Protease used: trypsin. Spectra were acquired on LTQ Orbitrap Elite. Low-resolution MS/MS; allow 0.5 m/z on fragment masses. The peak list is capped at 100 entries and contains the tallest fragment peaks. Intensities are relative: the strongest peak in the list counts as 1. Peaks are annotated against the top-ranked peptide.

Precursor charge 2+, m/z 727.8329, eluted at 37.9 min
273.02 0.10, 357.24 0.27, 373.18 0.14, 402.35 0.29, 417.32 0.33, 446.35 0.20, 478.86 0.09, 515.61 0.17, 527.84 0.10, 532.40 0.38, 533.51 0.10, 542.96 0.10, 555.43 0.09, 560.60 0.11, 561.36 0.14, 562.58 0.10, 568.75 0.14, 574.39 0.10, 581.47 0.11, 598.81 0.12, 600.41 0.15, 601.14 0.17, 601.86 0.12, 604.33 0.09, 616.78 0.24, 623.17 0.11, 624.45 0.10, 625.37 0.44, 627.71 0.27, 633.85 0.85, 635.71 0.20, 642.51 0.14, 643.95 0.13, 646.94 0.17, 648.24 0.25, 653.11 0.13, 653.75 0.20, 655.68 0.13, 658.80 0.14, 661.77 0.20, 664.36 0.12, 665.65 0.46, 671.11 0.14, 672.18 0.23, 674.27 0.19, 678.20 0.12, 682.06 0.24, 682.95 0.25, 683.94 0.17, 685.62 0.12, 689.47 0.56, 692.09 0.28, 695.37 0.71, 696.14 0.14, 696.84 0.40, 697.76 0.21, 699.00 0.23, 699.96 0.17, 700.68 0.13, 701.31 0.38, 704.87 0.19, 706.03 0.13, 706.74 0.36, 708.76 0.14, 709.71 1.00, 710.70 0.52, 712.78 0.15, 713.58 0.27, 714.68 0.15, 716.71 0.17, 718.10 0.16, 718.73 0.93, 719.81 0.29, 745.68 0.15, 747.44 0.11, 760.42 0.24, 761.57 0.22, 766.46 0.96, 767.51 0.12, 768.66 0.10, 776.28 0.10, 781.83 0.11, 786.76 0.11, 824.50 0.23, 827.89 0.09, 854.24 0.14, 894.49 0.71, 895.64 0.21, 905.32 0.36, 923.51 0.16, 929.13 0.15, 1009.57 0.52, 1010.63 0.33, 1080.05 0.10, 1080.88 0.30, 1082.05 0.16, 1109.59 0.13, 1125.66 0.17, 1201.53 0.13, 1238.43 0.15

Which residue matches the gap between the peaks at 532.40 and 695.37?
The gap amounts to 162.97; the matching residue is tyrosine (Y) at residue mass 163.06.

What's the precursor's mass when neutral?
1453.651 Da, from (m/z − 1.00728) × 2.

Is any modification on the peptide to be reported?
None to report.

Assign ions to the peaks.
417.32: y4; 532.40: y5; 695.37: y6; 766.46: y7; 894.49: y9; 1009.57: y10; 633.85: y12++; 446.35: b4; 561.36: b5; 689.47: b7; 760.42: b8; 923.51: b9; 1109.59: b11; 357.24: b3-H2O; 600.41: b6-H2O; 718.73: p-H2O++; 533.51: y5 iso1; 767.51: y7 iso1; 895.64: y9 iso1; 1010.63: y10 iso1

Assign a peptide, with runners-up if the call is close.
#1 STWADGAAYDAQAK (99%)

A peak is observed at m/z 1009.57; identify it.
The ion observed at m/z 1009.57 is y10. It represents the last 10 residues (DGAAYDAQAK), charge 1+.

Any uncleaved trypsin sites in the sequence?
None were missed.

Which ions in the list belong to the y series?
y4, y5, y6, y7, y9, y10 and y12.